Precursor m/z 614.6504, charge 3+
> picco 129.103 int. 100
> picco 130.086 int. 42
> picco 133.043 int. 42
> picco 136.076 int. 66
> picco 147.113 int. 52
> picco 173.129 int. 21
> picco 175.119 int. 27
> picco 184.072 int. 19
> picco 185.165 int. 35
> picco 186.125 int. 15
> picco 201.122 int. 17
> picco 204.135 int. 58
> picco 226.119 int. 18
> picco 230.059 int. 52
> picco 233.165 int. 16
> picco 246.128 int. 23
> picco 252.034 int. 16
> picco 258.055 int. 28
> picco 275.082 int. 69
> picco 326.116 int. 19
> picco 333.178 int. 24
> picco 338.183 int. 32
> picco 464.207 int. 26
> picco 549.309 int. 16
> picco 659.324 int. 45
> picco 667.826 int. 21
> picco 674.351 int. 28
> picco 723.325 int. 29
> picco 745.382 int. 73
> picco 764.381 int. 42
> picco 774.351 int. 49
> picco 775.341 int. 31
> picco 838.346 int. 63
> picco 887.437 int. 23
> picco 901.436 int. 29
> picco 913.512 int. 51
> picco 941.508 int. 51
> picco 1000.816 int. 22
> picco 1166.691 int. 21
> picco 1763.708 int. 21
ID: C[Carbamidomethyl]RFPIAPVHSEGSTVGK
How sure: probable, 90%
PTMs: carbamidomethylation on C1
Precursor mass error: +2.2 ppm
Matched intensity: 44%
From protein: Uncharacterized protein (RRG08_017887, A0AAE0XQD7)
Protein positions: 542-558
Peak identities: {"y1": 147.113, "y2": 204.135, "y8": 764.381, "y9": 901.436, "b3": 464.207, "b5": 674.351, "b6": 745.382, "b8": 941.508, "y1-18": 129.103, "y1-17": 130.086, "y2-18": 186.125, "b12-17^2": 667.826, "a1": 133.043, "a8": 913.512}

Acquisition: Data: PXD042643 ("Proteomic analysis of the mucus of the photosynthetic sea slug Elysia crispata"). The sample derives from Elysia crispata. Experimental condition: material: mucus; time: adult. Digestion was done with trypsin. Instrument: Q Exactive (fragmentation by HCD).